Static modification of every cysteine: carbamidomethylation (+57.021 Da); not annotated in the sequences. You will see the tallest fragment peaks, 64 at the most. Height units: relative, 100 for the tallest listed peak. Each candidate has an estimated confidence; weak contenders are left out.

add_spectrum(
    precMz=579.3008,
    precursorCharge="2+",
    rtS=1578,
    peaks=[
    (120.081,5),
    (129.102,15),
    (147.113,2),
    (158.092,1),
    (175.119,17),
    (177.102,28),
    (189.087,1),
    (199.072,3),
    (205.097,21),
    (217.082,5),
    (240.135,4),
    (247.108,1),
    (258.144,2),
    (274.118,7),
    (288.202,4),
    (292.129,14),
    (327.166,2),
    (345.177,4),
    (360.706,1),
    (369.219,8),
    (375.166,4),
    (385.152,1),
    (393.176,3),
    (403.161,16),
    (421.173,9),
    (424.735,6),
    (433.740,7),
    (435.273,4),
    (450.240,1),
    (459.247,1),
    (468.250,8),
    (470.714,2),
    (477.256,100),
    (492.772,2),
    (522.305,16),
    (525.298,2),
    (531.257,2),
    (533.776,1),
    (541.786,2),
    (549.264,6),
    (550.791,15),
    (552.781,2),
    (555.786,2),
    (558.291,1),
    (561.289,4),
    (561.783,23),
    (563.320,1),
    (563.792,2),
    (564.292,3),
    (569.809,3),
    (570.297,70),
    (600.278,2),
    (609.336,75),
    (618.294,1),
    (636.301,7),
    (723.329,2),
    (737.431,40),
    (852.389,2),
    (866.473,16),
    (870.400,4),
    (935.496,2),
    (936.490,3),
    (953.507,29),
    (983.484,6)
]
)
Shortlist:
1) GFSEKSSFIR, 0.99
PTMs: none; Formula: C52H80N14O16; Share of listed intensity explained: 88%; Measured neutral mass: 1156.587 Da; Order taken from the database: none
Assignments: {"y1+": 175.12, "y2+": 288.20, "y3+": 435.27, "y4+": 522.31, "y5+": 609.34, "y6+": 737.43, "y6++": 369.22, "y7+": 866.47, "y7++": 433.74, "y8+": 953.51, "y8++": 477.26, "y9++": 550.79, "b2+": 205.10, "b3+": 292.13, "b4+": 421.17, "b5+": 549.26, "b6+": 636.30, "b7+": 723.33, "b8+": 870.40, "b9+": 983.48, "y1-NH3+": 158.09, "y6-NH3++": 360.71, "y7-H2O++": 424.74, "y8-H2O+": 935.50, "y8-H2O++": 468.25, "y9-H2O++": 541.79, "b3-H2O+": 274.12, "b4-H2O+": 403.16, "b5-H2O+": 531.26, "b6-H2O+": 618.29, "b8-H2O+": 852.39, "a2+": 177.10, "a4+": 393.18, "p-H2O++": 570.30, "internal SE-CO": 189.09, "internal SE-H2O": 199.07, "internal SE": 217.08, "internal EK-H2O": 240.14, "internal EK": 258.14, "internal SEK-H2O": 327.17, "internal SEK": 345.18, "imm. F": 120.08}

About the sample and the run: Acquired with HCD fragmentation. Source: synthetic peptides.